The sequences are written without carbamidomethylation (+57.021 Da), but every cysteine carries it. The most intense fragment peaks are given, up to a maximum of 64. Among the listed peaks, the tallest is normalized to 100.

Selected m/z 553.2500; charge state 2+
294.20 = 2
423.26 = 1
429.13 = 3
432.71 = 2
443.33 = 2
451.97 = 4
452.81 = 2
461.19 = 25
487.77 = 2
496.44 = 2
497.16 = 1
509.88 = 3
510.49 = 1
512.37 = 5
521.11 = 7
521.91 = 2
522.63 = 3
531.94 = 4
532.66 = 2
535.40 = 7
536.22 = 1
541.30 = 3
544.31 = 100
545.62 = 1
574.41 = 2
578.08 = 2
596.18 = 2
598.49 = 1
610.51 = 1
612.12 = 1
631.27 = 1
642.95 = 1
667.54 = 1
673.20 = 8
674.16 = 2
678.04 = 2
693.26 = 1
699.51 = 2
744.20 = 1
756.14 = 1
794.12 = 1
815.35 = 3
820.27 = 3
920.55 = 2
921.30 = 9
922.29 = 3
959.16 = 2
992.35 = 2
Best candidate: LATM[Oxidation]YSEM[Oxidation]K 99%
Molecular formula: C46H76N10O17S2 | Calculated mass: 1104.4831 Da | Share of listed intensity explained: 63% | Bond coverage: 4 of 8 | Order taken from the database: L1-A2, S6-K9
Peak identities: 461.19 [y(7)++], 544.31 [p-H2O++], 596.18 [b(5)], 673.20 [y(5)], 674.16 [y(5) iso1], 820.27 [y(6)], 921.30 [y(7)], 922.29 [y(7) iso1]

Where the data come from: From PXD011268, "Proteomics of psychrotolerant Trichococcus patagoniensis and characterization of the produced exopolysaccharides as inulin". The biological source of the sample is Trichococcus patagoniensis. Sample conditions: strain: DSM 18806T; material: cells; treatment: growth at 30 °C; extract: French press lysate, in-gel tryptic digest; fraction: gel slice b. The digest was prepared with trypsin. Which instrument and fragmentation? LTQ Orbitrap and CID. Fragments were measured at unit resolution, so match them within 0.5 m/z.